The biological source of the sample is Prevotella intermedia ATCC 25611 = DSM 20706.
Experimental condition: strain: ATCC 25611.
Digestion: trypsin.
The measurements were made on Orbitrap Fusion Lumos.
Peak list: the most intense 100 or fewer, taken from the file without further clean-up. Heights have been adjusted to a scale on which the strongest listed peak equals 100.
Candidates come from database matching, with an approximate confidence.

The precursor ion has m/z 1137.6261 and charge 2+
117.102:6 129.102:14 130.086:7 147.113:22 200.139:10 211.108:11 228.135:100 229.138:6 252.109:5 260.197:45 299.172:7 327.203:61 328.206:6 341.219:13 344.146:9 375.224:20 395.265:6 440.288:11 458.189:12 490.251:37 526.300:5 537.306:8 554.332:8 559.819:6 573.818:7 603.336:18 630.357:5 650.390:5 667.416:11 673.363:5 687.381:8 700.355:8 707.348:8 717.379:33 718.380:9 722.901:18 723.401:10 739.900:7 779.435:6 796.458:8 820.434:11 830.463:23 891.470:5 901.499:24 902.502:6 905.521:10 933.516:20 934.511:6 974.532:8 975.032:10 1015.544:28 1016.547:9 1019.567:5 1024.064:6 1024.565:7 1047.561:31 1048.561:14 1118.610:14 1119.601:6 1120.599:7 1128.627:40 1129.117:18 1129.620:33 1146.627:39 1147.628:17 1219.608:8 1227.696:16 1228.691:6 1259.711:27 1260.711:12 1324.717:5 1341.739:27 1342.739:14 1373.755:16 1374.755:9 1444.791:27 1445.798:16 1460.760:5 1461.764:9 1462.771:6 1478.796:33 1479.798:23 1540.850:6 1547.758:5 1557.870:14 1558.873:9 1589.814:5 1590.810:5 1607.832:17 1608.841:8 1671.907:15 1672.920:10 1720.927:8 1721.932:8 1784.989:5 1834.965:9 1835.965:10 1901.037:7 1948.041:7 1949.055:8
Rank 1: VQVLNLEHNVLNALNIDDLK, firm, 99%
Calculated monoisotopic mass: 2273.2379 Da
Explained intensity: 88%
Bonds covered: 18 of 19
Precursor neutral mass: 2273.238 Da
What each peak is: 228.135 b2, 327.203 b3, 260.197 y2, 1128.627 y10, 1146.627 b10, 490.251 y4, 1478.796 y13, 717.379 y6, 1047.561 b9, 1015.544 y9, 1444.791 b13, 1341.739 y12, 1259.711 b11, 901.499 y8, 1479.798 y13 isotope, 830.463 y7, 147.113 y1, 375.224 y3, 933.516 b8, 722.901 b13(2+), 603.336 y5, 1607.832 y14, 1147.628 b10 isotope, 1373.755 b12, 1445.798 b13 isotope, 1227.696 y11, 1671.907 b15, 129.102 y1-H2O, 1342.739 y12 isotope, 1557.870 b14, 1048.561 b9 isotope, 341.219 int. QVL, 458.189 int. NIDD, 1260.711 b11 isotope, 211.108 b2-NH3, 667.416 b6, 440.288 b4, 1672.920 b15 isotope, 1835.965 y16 isotope, 723.401 b13(2+) isotope, 975.032 y17(2+) isotope, 200.139 a2, 905.521 a8, 1834.965 y16, 1558.873 b14 isotope, 1016.547 y9 isotope, 718.380 y6 isotope, 344.146 int. IDD, 1461.764 y13-NH3, 1374.755 b12 isotope, 1608.841 y14 isotope, 1721.932 y15 isotope, 537.306 b5-NH3, 554.332 b5, 1720.927 y15, 700.355 y6-NH3, 974.532 y17(2+), 687.381 b12(2+), 1949.055 y17 isotope, 796.458 b7, 1024.565 y18(2+) isotope, 1948.041 y17, 573.818 b10(2+), 739.900 y13(2+), 130.086 y1-NH3, 299.172 int. LNA, 1540.850 b14-NH3, 229.138 b2 isotope, 1228.691 y11 isotope, 328.206 b3 isotope, 902.502 y8 isotope, 1024.064 y18(2+), 1462.771 y13-NH3 isotope, 779.435 b14(2+), 1019.567 a9, 1590.810 y14-NH3, 252.109 int. HN, 630.357 b11(2+), 1784.989 b16, 1324.717 y12-NH3, 650.390 b6-NH3